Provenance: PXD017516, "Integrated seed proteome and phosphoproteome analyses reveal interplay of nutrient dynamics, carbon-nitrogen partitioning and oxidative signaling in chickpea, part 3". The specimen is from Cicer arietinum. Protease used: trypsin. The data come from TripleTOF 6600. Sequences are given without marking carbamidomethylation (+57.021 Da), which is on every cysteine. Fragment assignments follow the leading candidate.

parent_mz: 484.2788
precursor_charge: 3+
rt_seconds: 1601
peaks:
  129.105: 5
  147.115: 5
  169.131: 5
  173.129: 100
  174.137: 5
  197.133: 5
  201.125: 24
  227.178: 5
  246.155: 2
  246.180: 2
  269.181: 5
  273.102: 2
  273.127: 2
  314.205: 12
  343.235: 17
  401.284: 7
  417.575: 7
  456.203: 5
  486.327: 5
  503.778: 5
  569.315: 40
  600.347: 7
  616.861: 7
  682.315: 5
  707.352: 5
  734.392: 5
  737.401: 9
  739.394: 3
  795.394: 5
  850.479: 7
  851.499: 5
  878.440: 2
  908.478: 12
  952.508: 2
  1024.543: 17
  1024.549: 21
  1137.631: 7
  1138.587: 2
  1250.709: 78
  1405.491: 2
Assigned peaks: y1 (147.115), a2 (173.129), b2 (201.125), LL internal (227.178), y2 (246.180), b3 (314.205), y3 (343.235), y11+++ (417.575), y9-H2O++ (503.778), y10++ (569.315), y5 (600.347), y11-H2O++ (616.861), y6 (737.401), y7 (850.479), b8 (851.499), y9 (1024.543), y10 (1137.631), y11 (1250.709)
Top candidate: SLLLSSLHQEPVK, probability 99%
Mods: none
Formula: C65H111N17O20
Calculated mass: 1449.8191 Da
Precursor error: -3.1 ppm
Explained intensity: 76%
Bond coverage: 9 of 12
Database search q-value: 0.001
Residues whose order the peaks leave open: S1-L2, Q9-E10